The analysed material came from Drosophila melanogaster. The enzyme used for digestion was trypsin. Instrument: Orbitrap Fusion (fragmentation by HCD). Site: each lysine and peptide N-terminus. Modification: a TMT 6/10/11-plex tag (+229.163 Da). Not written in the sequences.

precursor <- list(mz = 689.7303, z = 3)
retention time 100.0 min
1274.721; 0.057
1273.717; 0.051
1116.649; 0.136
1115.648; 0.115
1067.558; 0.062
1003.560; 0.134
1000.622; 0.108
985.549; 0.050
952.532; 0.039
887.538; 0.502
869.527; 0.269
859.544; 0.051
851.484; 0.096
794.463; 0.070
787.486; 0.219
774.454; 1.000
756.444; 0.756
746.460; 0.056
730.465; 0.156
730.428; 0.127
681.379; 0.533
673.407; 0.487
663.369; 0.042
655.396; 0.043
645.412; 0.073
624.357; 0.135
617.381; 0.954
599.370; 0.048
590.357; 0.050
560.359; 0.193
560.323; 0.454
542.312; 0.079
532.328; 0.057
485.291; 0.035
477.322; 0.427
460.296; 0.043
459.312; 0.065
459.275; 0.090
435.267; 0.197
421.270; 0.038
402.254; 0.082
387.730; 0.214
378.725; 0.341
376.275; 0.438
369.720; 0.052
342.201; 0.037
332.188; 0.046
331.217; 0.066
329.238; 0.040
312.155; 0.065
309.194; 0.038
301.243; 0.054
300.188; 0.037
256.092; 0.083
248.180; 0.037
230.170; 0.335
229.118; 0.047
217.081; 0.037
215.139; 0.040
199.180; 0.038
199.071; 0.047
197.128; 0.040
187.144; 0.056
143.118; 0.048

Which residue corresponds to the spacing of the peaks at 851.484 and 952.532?
The spacing comes out at 101.048. That corresponds to threonine (T), residue mass 101.048.

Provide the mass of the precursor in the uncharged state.
First m/z − 1.00728, then × 3: 2066.169 Da.

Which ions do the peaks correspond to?
187.144 = TL-CO internal, 197.128 = TL-H2O internal, 199.071 = DT-H2O internal, 215.139 = TL internal, 217.081 = DT internal, 229.118 = ID internal, 230.170 = tag ion, 331.217 = b1, 332.188 = y4-H2O^2, 342.201 = IID internal, 376.275 = y1, 402.254 = b2, 459.275 = b3, 459.312 = y2-H2O, 460.296 = y2-NH3, 477.322 = y2, 532.328 = a4, 542.312 = b4-H2O, 560.323 = b4, 560.359 = y3-CH4SO, 617.381 = y4-CH4SO, 624.357 = y3, 645.412 = a5, 655.396 = b5-H2O, 663.369 = y4-H2O, 673.407 = b5, 681.379 = y4, 730.465 = y5-CH4SO, 746.460 = a6, 756.444 = b6-H2O, 774.454 = b6, 787.486 = y6-CH4SO, 794.463 = y5, 851.484 = y6, 859.544 = a7, 869.527 = b7-H2O, 887.538 = b7, 952.532 = y7, 1000.622 = b8, 1003.560 = y8-CH4SO, 1067.558 = y8, 1115.648 = b9, 1116.649 = y9-CH4SO, 1273.717 = b11, 1274.721 = b11 13C

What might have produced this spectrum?
TAGTLTIIDTGIGM(ox)TK [firm, 99%]

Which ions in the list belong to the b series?
b1, b2, b3, b4, b5, b6, b7, b8, b9 and b11.